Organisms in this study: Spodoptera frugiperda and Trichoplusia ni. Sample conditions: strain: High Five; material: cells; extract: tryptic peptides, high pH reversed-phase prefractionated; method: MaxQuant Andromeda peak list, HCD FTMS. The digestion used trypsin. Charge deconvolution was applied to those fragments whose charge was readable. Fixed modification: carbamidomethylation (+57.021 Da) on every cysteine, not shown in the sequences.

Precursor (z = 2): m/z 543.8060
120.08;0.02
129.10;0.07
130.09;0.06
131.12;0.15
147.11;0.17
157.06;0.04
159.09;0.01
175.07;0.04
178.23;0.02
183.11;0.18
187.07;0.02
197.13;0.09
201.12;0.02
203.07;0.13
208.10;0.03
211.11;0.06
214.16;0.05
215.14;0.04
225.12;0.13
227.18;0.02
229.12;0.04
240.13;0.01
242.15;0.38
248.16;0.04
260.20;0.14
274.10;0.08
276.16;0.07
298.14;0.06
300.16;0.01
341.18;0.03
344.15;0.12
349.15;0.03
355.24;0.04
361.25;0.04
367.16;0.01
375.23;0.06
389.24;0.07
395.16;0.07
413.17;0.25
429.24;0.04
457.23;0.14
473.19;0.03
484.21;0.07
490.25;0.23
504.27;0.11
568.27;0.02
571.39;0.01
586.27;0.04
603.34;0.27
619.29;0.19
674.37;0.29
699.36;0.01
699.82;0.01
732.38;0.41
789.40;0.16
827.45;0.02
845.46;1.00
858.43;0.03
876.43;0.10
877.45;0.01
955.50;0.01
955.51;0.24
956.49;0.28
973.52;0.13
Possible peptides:
#1 IQILDDIEK (0.99)
Calculated mass: 1085.5968 Da | Matched intensity: 56% | Backbone bonds with an ion: 8 of 8 | Observed mass: 1085.597 Da | Stretches of unproven order: none
Assignments: 147.11 [y1+] | 276.16 [y2+] | 389.24 [y3+] | 504.27 [y4+] | 619.29 [y5+] | 732.38 [y6+] | 845.46 [y7+] | 973.52 [y8+] | 242.15 [b2+] | 355.24 [b3+] | 129.10 [y1-H2O+] | 130.09 [y1-NH3+] | 827.45 [y7-H2O+] | 955.51 [y8-H2O+] | 956.49 [y8-NH3+] | 225.12 [b2-NH3+] | 214.16 [a2+] | 201.12 [internal LD-CO] | 227.18 [internal IL] | 229.12 [internal LD] | 344.15 [internal LDD] | 457.23 [internal ILDD] | 473.19 [internal DDIE]